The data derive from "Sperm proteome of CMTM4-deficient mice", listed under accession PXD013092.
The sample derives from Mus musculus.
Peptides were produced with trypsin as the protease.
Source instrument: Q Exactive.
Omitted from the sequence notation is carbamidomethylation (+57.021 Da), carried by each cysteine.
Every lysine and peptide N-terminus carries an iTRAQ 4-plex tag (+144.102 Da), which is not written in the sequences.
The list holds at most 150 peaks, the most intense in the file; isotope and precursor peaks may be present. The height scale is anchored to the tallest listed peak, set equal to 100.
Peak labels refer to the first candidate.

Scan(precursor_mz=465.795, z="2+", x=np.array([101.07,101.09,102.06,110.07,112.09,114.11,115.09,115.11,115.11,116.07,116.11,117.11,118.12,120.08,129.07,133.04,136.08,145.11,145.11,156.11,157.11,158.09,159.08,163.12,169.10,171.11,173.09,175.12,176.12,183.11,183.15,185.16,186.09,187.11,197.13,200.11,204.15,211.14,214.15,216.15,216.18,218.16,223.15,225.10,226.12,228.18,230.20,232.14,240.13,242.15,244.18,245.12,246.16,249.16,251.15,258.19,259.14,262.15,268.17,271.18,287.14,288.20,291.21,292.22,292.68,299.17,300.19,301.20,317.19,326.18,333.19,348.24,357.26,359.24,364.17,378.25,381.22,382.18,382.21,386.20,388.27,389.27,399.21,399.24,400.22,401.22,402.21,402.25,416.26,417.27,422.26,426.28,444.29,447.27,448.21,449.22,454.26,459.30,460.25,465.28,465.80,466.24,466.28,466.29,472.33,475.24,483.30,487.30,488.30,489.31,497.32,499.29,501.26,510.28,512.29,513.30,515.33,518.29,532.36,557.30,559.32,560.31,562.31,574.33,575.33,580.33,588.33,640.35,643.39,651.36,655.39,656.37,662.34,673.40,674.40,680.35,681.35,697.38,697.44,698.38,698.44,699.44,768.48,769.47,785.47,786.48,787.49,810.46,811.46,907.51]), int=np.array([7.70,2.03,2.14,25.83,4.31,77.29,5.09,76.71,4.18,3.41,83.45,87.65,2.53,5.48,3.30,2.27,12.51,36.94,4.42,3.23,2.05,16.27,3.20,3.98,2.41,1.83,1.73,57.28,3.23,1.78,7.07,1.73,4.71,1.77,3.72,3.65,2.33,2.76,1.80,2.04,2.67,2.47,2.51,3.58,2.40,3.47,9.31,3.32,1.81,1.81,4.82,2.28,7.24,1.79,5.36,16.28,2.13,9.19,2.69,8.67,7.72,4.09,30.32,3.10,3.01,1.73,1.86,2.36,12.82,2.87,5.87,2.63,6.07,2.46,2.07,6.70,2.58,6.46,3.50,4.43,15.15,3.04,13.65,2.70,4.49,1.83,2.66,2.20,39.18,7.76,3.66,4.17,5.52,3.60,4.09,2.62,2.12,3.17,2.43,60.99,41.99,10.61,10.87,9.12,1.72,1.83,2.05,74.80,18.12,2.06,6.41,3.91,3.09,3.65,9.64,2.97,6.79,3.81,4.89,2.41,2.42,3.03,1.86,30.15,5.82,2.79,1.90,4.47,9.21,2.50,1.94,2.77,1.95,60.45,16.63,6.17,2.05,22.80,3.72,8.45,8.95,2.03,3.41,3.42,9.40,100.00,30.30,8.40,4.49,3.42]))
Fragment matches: 117.11 -> reporter, 116.11 -> reporter, 114.11 -> reporter, 115.11 -> reporter, 487.30 -> y4, 673.40 -> y6, 175.12 -> y1, 465.80 -> parent++, 416.26 -> y3, 145.11 -> intact tag, 574.33 -> y5, 488.30 -> y4 iso1, 674.40 -> y6 iso1, 258.19 -> b1, 158.09 -> y1-NH3, 230.20 -> a1, 643.39 -> b5, 466.29 -> parent++ iso1, 271.18 -> y2-NH3, 417.27 -> y3 iso1, 287.14 -> internal SAQ, 101.07 -> Q immonium, 515.33 -> b4, 497.32 -> b4-H2O, 357.26 -> b2, 575.33 -> y5 iso1, 444.29 -> b3, 400.22 -> internal SAQI, 386.20 -> internal VSAQ, 112.09 -> R-NH3 immonium, 115.11 -> reporter, 426.28 -> b3-H2O, 288.20 -> y2, 176.12 -> y1 iso1, 656.37 -> y6-NH3, 399.24 -> y3-NH3, 118.12 -> reporter iso1, 557.30 -> y5-NH3, 489.31 -> y4 iso2, 157.11 -> y1-H2O, 655.39 -> y6-H2O, 401.22 -> internal SAQI iso1
Ranking: {"LVSAQIR": "near certain"}
Intensity explained: 56%
Bond coverage: 6 of 6
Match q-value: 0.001
Protein match: C-1-tetrahydrofolate synthase, cytoplasmic (Mthfd1, Q922D8)
Species: Mus musculus
Neutral mass: 929.575 Da